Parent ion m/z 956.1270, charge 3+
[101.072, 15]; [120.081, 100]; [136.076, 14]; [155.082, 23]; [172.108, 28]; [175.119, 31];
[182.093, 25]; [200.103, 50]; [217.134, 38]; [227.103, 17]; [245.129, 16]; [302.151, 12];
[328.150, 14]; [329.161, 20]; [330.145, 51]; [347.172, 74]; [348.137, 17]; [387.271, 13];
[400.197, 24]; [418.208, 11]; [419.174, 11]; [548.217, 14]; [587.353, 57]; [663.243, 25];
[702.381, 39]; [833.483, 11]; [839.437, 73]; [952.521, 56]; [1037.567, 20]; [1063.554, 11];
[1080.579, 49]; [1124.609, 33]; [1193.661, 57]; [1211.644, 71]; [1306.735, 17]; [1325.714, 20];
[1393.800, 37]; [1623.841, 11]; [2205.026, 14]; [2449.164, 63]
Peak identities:
mz,ion
175.119,y1 +R
387.271,y3 +IV
587.353,y5 +AE
702.381,y6 +D
839.437,y7 +H
952.521,y8 +L
1080.579,y9 +Q
1193.661,y10 +L
1306.735,y11 +L
2205.026,y19
2449.164,y21 +PF
200.103,b2 +QA
347.172,b3 +F
418.208,b4 +A
1063.554,y9-NH3
182.093,b2-H2O
329.161,b3-H2O
330.145,b3-NH3
400.197,b4-H2O
101.072,a1
172.108,a2
217.134,int(PF-CO)
245.129,int(PF)
348.137,int(PFC)
419.174,int(APFC)
548.217,int(PFCAE)
663.243,int(PFCAED)
120.081,imm(F)
136.076,imm(Y)
Assignment: QAFAPFCAEDYTESLLQLHDAEIVR (secure)
Formula: C128H192N32O41S | Monoisotopic mass: 2865.3643 Da | Error: -1.8 ppm | Explained intensity: 79% | Backbone bonds with an ion: 13 of 24 | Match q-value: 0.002 | Protein match: Protein regulator of cytokinesis 1 (PRC1, O43663) | Position in protein: 316-340 | Species: Homo sapiens | Observed mass: 2865.359 Da

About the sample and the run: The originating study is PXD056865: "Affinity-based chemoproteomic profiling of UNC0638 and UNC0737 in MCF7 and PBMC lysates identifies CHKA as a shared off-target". Sample organism: Homo sapiens. Sample conditions: strain: MCF7; material: whole cell lysate; extract: affinity pull-down on immobilised UNC0965 (biotinylated UNC0638). Peptides were produced with trypsin as the protease. For these measurements the instrument was Q Exactive. Charge deconvolution was applied to those fragments whose charge was readable.